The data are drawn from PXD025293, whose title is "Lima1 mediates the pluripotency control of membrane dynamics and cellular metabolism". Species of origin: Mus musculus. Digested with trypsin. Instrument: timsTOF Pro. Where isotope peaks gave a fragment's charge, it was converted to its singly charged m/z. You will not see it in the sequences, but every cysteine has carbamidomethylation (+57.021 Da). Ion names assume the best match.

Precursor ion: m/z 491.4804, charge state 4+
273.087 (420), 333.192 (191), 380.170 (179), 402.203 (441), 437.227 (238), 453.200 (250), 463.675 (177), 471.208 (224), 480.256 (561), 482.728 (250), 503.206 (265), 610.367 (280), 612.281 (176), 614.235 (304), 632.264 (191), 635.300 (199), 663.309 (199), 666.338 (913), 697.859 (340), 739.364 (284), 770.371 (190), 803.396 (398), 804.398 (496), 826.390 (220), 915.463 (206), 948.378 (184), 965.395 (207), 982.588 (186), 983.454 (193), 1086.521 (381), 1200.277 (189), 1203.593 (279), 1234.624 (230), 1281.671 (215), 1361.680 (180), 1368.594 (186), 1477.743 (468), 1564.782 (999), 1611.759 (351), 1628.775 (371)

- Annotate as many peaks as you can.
  333.192 → y2
380.170 → internal-NHQ
402.203 → y5++
437.227 → internal-IHW
480.256 → y3
666.338 → y4
697.859 → y10++
803.396 → y5
1477.743 → y11-CH4SO
1564.782 → y12-CH4SO
1611.759 → y12-NH3
1628.775 → y12

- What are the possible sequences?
  NGYSM[+15.9949]NHQVIHWFWK, 0.99

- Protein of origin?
  E3 ubiquitin-protein ligase NEDD4 (Nedd4, P46935), residues 783 to 797.

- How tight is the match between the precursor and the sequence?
  Computed m/z 491.4822, giving -3.6 ppm error.